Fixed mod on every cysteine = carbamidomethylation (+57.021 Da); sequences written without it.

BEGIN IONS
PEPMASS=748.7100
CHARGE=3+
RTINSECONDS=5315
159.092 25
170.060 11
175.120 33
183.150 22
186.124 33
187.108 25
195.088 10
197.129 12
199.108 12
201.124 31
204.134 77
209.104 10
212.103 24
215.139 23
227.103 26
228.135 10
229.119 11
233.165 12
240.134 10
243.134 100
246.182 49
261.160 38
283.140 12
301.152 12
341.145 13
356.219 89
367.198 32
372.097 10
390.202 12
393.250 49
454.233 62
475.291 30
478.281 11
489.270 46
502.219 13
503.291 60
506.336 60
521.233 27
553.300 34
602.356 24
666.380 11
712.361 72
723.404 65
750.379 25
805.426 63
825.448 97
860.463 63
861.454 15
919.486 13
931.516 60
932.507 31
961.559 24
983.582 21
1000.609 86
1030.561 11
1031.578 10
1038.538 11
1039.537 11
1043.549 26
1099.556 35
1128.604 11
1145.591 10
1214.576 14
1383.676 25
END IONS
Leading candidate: KGDSGGPLLCNN[Deamidated]VAHGIVSYGK
Certainty: 65%
Alternative assignments: KGDSGGPLLCN[Deamidated]NVAHGIVSYGK (confidence 20%); KGDSGGPLLCNNVAHGIVSYGK selected as M+1 (confidence 10%)
Protein: Cathepsin G (CTSG, P08311)
Location: 198-219
Organism: Homo sapiens
What each peak is under the best match: [(186.12, "b2+"), (187.11, "y2-NH3+"), (204.13, "y2+"), (212.10, "int(GGP)"), (283.14, "b3-H2O+"), (301.15, "b3+"), (367.20, "y3+"), (454.23, "y4+"), (502.22, "b6+"), (553.30, "y5+"), (666.38, "y6+"), (712.36, "b8+"), (723.40, "y7+"), (825.45, "b9+"), (860.46, "y8+"), (931.52, "y9+"), (1030.56, "y10+"), (1145.59, "y11+")]

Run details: Sample species: Homo sapiens. Method used for fragmentation: HCD.